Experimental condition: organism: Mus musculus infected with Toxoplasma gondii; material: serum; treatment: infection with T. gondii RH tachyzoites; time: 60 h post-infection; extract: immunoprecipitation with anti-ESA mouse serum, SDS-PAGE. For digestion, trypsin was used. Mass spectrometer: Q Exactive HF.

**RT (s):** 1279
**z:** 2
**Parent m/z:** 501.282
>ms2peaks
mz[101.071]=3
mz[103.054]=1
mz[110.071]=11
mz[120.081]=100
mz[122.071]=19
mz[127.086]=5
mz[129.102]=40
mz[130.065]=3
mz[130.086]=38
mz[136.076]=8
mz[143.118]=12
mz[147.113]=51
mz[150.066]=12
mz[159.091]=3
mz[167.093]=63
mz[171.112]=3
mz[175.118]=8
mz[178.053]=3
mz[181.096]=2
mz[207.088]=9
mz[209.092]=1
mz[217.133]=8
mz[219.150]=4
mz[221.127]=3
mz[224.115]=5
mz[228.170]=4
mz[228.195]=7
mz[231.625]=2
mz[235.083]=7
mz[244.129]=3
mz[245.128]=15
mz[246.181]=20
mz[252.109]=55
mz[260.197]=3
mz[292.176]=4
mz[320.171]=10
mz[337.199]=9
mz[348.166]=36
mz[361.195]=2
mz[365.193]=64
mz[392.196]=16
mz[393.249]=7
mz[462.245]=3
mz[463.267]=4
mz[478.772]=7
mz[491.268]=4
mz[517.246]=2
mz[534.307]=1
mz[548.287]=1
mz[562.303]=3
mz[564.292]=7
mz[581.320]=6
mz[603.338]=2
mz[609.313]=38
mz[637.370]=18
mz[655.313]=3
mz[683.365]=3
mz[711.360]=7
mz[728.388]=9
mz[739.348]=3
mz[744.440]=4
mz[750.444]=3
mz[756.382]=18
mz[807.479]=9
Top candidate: [Carbamidomethyl]-HGIPFFVK
Estimated probability: 45%
Other possibilities: H[Carbamidomethyl]GIPFFVK, probability 45%
Fragment assignments for the leading candidate:
110.071 imm(H)
120.081 imm(F)
129.102 y1-H2O
130.086 y1-NH3
143.118 internal-GI-CO
147.113 y1
167.093 a1
171.112 internal-GI
217.133 internal-PF-CO
224.115 a2
228.170 y2-H2O
231.625 b4(2+)
245.128 internal-PF
246.181 y2
252.109 b2
337.199 a3
365.193 b3
392.196 internal-PFF
393.249 y3
462.245 b4
491.268 internal-PFFV
581.320 a5
609.313 b5
637.370 y5
728.388 a6
756.382 b6
807.479 y7